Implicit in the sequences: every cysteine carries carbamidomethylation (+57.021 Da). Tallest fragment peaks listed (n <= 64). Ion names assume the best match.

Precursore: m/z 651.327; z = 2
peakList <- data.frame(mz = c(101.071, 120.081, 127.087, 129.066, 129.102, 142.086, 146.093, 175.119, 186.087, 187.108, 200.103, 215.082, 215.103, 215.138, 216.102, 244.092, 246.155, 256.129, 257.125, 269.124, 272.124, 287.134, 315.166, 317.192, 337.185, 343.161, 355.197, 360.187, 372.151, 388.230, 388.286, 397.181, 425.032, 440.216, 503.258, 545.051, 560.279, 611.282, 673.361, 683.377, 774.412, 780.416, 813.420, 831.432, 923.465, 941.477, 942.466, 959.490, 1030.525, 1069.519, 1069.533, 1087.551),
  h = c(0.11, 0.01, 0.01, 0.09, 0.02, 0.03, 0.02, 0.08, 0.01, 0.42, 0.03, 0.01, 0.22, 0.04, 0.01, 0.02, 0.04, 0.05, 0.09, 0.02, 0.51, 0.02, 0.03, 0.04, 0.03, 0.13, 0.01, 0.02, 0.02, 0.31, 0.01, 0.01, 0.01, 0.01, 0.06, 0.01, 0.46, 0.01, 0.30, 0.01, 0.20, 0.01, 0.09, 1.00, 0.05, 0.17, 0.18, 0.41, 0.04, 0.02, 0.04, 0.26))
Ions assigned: 101.071 is imm Q, 129.066 is internal GA, 175.119 is y1, 186.087 is internal QG, 187.108 is a2, 200.103 is internal AQ, 215.103 is b2, 215.138 is internal TL, 244.092 is internal GDA, 246.155 is y2, 257.125 is internal GAQ, 269.124 is internal QGT-18, 272.124 is b3, 287.134 is internal QGT, 315.166 is a4, 317.192 is y3, 337.185 is y7^2, 343.161 is b4, 388.230 is y4, 503.258 is y5, 560.279 is y6, 611.282 is b7-18, 673.361 is y7, 774.412 is y8, 813.420 is y9-18, 831.432 is y9, 941.477 is y10-18, 942.466 is y10-17, 959.490 is y10, 1030.525 is y11, 1069.533 is y12-18, 1087.551 is y12
Likeliest peptide: DVGAQGTLGDAAAR
Confidence: 99%
Alternative assignments: none in contention
Elemental formula: C52H88N18O21; Theoretical neutral mass: 1300.6371 Da; Explained intensity: 94%; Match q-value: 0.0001; Measured neutral mass: 1300.639 Da

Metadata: Source organism: Verticillium dahliae JR2. The study characterises the four velvet proteins of the plant-pathogenic fungus Verticillium dahliae (Vel1, Vel2, Vel3, Vos1) in development, secondary metabolism and tomato infection. For the proteomics part, GFP-tagged velvet proteins were affinity-purified from vegetative mycelium with GFP-Trap beads and compared with free GFP and wild-type controls to find interaction partners. Recorded for this sample: strain: JR2; material: mycelium; medium: potato dextrose medium; time: 72 h growth; extract: GFP-Trap affinity pull-down. Peptides were generated by digestion with trypsin. What were the spectra measured on? Q Exactive HF. These are deconvoluted peaks, so an ion of higher charge, the precursor included, can appear at its 1+ m/z.